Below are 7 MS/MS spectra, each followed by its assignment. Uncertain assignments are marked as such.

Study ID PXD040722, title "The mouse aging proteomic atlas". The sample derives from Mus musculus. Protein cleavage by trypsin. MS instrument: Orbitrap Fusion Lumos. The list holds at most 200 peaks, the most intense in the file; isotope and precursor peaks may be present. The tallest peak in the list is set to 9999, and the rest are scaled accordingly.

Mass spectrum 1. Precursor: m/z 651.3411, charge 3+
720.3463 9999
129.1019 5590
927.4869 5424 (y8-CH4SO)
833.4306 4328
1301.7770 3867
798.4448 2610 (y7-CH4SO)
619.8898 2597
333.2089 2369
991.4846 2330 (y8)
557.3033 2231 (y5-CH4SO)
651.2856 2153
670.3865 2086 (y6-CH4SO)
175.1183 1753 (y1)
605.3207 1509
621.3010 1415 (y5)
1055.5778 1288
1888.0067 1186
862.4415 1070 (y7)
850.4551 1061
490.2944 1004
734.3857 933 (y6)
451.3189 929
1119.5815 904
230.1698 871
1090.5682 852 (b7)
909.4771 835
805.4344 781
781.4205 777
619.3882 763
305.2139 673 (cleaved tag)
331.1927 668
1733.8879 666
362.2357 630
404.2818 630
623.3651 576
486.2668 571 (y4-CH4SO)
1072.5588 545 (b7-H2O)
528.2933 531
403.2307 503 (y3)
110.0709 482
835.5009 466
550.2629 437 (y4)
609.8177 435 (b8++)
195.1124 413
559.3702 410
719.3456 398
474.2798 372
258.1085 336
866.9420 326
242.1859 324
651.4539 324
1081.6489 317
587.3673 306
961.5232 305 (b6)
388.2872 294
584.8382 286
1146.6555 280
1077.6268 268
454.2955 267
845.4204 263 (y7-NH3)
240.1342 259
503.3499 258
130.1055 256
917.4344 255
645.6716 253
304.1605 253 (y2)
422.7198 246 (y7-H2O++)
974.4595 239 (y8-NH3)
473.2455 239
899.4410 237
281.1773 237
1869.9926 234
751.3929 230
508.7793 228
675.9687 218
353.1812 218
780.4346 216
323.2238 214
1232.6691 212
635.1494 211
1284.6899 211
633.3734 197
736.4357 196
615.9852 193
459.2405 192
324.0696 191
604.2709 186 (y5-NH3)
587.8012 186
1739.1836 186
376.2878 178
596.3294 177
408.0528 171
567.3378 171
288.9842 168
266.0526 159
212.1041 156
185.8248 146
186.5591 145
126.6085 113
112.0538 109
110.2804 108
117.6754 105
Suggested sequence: GQDDLK[TMTpro]EQLAM[Oxidation]VER
Conf.: confident
Also possible: none

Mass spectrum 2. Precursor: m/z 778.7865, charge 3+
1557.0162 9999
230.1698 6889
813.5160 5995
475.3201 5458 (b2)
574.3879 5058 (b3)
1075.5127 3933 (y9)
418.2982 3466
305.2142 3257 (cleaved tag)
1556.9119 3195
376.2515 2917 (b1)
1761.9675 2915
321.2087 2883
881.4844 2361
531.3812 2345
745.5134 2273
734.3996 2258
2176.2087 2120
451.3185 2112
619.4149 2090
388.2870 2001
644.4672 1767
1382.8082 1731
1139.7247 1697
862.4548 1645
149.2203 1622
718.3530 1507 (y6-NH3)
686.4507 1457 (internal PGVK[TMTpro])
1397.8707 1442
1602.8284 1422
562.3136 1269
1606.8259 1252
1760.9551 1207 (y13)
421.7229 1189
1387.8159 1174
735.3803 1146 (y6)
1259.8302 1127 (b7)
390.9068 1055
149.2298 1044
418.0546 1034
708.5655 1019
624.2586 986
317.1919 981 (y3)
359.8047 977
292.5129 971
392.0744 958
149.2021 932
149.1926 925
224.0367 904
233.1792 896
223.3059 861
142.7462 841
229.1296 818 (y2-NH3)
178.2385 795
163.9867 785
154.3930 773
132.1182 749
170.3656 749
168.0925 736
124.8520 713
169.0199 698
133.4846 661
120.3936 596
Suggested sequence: [TMTpro]-AVVPGVK[TMTpro]PQDW[Dioxidation]ISAAR
Conf.: tentative
Also possible: none

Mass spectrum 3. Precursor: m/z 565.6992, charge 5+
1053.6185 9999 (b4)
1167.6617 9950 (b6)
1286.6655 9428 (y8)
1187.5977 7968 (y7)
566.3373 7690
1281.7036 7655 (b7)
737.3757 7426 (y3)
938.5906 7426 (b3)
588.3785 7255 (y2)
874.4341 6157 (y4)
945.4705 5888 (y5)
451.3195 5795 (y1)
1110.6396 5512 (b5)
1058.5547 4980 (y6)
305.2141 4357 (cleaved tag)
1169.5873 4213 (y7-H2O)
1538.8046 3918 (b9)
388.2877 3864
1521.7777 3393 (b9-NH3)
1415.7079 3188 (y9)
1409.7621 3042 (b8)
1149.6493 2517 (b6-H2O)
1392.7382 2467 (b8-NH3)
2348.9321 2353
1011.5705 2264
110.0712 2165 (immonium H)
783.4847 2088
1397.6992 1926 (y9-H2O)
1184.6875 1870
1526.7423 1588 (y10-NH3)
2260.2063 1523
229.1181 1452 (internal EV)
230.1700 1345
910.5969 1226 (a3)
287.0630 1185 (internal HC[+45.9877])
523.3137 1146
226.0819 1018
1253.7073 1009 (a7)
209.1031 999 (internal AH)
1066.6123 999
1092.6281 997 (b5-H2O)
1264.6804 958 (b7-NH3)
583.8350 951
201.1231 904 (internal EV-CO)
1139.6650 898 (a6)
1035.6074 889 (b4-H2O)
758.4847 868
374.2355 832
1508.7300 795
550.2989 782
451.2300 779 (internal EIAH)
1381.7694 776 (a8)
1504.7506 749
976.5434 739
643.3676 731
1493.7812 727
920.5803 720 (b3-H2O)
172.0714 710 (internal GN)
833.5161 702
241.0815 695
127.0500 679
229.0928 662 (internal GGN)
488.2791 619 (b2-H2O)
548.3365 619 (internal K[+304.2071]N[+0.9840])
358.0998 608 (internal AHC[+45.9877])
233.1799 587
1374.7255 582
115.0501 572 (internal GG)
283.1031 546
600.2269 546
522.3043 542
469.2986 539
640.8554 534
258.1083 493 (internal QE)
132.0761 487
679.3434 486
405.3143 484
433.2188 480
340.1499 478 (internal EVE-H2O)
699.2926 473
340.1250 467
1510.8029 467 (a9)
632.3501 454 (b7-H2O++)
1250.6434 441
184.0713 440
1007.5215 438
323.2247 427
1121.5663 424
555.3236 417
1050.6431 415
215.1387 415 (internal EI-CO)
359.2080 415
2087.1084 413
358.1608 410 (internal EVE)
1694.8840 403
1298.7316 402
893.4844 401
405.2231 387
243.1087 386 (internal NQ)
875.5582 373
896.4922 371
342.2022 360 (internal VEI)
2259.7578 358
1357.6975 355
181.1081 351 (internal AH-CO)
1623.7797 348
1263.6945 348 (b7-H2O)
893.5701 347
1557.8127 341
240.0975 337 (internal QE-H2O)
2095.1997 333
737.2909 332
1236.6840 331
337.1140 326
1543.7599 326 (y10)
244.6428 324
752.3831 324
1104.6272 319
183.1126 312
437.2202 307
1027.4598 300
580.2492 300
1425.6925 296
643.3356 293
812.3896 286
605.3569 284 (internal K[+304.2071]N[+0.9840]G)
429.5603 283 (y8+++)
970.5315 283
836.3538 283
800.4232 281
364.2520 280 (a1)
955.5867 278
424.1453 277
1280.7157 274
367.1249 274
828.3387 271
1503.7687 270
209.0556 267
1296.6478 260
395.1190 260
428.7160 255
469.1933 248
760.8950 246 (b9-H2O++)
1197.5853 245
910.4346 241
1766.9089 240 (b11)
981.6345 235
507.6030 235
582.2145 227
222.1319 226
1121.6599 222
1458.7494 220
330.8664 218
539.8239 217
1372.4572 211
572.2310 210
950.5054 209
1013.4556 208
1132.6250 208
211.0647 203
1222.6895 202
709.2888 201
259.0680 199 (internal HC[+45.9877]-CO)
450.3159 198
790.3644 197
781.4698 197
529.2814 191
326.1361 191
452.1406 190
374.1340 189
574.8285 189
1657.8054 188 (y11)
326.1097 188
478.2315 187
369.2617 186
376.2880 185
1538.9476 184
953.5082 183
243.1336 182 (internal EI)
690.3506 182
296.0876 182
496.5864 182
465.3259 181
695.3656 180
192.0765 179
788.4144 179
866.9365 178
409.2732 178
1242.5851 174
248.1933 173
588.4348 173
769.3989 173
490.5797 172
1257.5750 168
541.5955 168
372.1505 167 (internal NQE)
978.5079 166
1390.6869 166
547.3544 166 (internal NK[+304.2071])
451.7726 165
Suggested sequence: [+304.2071]-SNK[+304.2071]N[+0.9840]GGNQEVEIAHC[+45.9877]HK[+304.2071]
Conf.: fairly confident
Also possible: none

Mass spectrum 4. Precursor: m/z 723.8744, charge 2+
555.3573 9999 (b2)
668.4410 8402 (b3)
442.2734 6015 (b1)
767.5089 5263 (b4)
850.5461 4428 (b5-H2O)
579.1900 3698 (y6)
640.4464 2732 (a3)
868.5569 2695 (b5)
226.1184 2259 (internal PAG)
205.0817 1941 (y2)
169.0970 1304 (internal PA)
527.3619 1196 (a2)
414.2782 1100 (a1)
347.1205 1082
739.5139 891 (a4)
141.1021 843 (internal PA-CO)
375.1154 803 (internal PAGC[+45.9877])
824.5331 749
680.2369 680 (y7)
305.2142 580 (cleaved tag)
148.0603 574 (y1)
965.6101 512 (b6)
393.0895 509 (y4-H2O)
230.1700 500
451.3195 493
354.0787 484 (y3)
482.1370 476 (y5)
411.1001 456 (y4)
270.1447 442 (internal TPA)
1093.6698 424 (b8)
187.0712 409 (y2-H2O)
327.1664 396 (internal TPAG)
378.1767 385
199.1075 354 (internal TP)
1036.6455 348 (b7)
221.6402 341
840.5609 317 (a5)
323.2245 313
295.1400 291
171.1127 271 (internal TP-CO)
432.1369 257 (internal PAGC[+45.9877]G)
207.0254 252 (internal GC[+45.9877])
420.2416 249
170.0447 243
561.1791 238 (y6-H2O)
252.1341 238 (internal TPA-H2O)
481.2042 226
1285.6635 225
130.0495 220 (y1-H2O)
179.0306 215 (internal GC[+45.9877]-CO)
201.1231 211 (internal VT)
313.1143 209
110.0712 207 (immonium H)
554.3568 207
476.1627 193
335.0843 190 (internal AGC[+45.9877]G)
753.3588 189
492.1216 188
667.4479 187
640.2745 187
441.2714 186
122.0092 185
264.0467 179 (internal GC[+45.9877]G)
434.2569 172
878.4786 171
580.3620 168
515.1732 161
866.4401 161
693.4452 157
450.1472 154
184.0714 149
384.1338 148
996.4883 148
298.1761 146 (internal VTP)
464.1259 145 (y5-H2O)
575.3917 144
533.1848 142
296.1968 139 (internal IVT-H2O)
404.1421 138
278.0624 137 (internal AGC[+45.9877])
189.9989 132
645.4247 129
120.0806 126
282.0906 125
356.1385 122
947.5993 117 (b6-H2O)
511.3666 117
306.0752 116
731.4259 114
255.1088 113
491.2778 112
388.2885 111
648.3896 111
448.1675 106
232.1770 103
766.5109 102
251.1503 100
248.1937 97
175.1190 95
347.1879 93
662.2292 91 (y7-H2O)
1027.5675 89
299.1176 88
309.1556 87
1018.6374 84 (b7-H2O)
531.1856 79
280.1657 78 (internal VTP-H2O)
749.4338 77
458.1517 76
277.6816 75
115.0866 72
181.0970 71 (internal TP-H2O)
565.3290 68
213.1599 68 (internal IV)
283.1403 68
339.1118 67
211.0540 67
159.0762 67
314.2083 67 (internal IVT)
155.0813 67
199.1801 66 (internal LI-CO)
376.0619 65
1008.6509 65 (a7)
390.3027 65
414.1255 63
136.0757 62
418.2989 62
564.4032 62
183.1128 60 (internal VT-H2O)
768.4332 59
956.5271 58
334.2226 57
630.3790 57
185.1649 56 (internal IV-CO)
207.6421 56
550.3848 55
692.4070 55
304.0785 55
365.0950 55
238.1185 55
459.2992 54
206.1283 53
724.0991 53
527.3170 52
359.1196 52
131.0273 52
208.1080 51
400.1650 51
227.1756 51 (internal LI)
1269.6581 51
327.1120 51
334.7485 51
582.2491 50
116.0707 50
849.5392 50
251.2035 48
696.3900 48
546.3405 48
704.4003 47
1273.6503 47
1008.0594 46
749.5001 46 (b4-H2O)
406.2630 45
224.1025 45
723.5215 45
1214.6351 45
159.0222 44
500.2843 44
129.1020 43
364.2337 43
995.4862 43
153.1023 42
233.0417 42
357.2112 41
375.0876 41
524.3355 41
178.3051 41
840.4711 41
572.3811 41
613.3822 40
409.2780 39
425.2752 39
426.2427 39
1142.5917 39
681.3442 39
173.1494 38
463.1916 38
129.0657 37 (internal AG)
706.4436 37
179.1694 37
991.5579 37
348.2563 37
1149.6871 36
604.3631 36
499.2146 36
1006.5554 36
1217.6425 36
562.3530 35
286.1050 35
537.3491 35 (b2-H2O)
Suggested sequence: [+304.2071]-HLIVTPAGC[+45.9877]GE
Conf.: fairly confident
Also possible: none

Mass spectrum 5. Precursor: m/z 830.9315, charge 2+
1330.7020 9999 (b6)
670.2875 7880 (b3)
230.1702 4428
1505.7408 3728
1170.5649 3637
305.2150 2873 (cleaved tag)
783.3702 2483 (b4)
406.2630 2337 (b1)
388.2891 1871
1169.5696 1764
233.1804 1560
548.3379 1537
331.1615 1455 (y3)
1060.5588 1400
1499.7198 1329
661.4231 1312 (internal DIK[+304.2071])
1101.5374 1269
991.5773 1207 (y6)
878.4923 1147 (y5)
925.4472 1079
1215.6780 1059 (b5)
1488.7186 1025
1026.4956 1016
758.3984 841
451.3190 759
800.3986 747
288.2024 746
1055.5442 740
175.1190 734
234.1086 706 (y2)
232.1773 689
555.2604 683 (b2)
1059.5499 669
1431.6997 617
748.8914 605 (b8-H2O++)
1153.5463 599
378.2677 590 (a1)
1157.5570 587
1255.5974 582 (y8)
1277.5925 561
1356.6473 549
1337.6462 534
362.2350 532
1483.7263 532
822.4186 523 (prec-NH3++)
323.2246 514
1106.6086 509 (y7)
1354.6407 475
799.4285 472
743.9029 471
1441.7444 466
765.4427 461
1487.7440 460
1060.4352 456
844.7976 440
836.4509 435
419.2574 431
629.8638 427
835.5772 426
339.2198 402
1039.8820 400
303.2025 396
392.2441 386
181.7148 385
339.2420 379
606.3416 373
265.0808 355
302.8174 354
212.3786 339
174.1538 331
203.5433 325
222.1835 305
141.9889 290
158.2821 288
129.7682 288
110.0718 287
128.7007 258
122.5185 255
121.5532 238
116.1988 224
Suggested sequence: [+304.2071]-TC[+45.9877]DIK[+304.2071]DPSQ
Conf.: fairly confident
Also possible: none

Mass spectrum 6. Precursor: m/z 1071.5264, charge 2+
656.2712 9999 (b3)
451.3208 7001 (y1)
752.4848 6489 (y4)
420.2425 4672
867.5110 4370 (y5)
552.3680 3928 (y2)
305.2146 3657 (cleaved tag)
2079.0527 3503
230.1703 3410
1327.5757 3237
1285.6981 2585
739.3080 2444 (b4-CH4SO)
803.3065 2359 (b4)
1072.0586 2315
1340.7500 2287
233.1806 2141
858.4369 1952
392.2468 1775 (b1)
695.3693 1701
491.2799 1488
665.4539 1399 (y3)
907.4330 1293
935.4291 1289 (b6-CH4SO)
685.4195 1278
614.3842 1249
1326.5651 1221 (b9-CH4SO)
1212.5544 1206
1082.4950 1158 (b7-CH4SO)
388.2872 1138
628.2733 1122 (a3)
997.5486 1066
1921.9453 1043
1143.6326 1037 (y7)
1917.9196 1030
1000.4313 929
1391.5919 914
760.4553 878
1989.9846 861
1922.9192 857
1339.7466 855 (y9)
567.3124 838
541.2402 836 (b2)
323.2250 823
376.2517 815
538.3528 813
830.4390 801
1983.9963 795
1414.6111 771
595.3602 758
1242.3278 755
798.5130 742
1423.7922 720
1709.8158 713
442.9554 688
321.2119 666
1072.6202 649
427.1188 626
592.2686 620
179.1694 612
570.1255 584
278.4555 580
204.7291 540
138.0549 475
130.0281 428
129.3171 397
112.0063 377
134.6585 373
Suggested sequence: [+304.2071]-SC[+45.9877]DM[+15.9949]PVFEN[+0.9840]SITK[+304.2071]
Conf.: fairly confident
Also possible: none

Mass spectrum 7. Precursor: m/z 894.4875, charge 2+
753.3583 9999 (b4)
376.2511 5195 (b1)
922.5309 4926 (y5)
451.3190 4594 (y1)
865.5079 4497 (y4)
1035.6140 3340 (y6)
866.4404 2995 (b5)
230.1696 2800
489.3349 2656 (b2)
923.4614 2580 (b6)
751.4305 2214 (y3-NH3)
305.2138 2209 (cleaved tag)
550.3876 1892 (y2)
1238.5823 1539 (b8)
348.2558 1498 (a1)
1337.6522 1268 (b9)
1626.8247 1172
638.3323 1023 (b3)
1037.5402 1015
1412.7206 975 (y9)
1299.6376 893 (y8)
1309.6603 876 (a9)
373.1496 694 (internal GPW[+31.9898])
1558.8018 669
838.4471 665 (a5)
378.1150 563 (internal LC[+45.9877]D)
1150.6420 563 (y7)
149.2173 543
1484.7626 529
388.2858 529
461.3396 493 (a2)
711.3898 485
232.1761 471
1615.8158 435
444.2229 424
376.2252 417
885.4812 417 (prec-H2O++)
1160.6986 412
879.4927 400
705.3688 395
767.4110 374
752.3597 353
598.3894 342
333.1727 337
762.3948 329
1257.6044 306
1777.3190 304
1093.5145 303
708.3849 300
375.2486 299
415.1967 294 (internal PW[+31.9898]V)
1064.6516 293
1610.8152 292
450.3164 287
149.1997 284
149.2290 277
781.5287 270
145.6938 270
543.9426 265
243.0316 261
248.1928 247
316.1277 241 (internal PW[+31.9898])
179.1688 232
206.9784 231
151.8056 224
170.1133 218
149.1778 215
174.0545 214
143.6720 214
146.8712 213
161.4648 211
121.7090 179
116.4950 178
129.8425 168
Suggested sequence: [+304.2071]-ALC[+45.9877]DLGPW[+31.9898]VK[+304.2071]
Conf.: tentative
Also possible: none